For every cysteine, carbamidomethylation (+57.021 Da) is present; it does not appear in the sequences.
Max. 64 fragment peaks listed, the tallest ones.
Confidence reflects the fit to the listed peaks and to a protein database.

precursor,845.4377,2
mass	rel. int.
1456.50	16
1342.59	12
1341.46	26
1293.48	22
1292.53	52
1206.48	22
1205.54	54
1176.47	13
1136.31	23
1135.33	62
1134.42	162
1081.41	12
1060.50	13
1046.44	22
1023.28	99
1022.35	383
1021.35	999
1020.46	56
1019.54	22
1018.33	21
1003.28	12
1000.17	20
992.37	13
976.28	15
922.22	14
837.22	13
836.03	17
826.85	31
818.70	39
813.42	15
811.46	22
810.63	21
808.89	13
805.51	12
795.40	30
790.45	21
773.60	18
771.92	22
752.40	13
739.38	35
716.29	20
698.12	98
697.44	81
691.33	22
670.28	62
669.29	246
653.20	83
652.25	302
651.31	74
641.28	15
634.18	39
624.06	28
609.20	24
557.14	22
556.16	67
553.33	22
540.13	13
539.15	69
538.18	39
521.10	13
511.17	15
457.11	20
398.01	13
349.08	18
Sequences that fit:
* VLNASAIPEGQ[+0.9840]FIDSK (highly likely)
Calculated mass: 1688.8621 Da | Precursor error: -0.8 ppm | Matched intensity: 74% | Backbone bonds with an ion: 8 of 15 | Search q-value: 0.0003 | Precursor neutral mass: 1688.861 Da | Order not fixed by the main ion series: V1-L2, N3-A4, P8-E9, G10-Q11, F12-I13, D14-K16
Peak labels:
- 349.08: y3
- 538.18: b6-H2O
- 539.15: b6-NH3
- 540.13: b6-NH3 13C
- 556.16: b6
- 557.14: b6 13C
- 609.20: y5
- 651.31: b7-H2O
- 652.25: b7-NH3
- 653.20: b7-NH3 13C
- 669.29: b7
- 670.28: b7 13C
- 739.38: y14(2+)
- 795.40: y7
- 1021.35: y9
- 1022.35: y9 13C
- 1081.41: b11
- 1134.42: y10
- 1135.33: y10 13C
- 1205.54: y11
- 1206.48: y11 13C
- 1292.53: y12
- 1293.48: y12 13C
- 1341.46: b13
- 1342.59: b13 13C

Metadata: enzyme=trypsin. The spectra were recorded with CID fragmentation. Fragment masses are of low resolution, good to about 0.5 m/z.